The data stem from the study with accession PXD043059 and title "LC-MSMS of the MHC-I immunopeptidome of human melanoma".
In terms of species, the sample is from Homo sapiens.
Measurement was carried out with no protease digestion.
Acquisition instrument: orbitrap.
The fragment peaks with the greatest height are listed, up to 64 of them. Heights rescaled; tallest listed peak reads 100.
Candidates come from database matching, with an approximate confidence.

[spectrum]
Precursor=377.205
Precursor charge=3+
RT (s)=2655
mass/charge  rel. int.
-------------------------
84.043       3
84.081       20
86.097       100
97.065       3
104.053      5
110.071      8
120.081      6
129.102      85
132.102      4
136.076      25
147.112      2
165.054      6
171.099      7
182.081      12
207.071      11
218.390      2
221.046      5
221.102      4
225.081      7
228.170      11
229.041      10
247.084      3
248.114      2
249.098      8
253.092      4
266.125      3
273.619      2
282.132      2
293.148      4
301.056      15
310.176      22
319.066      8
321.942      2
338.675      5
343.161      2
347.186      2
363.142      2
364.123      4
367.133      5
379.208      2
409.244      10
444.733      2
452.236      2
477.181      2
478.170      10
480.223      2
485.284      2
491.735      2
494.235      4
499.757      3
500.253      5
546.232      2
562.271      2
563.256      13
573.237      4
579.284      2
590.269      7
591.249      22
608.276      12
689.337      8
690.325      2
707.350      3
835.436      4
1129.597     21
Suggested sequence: LQHDNIVKY
Assignment confidence: 0.99
Other candidates: none
PTMs: none | Matched intensity: 54% | Protein: Tyrosine-protein kinase JAK2 (JAK2, O60674) | Location: 905-913 | Residues the ladder does not order: L1-Q2
Ions assigned: imm Q-NH3 84.043, imm K-NH3 84.081, imm L/I 86.097, imm H 110.071, imm Y 136.076, y1 182.081, internal VK 228.170, internal HD 253.092, internal QH 266.125, y2-NH3 293.148, y2 310.176, internal DNI 343.161, internal HDN 367.133, b3 379.208, y3 409.244, y7++ 444.733, internal HDNI 480.223, b4 494.235, y8-H2O++ 499.757, y8-NH3++ 500.253, b5-H2O 590.269, b5-NH3 591.249, b5 608.276, parent 1129.597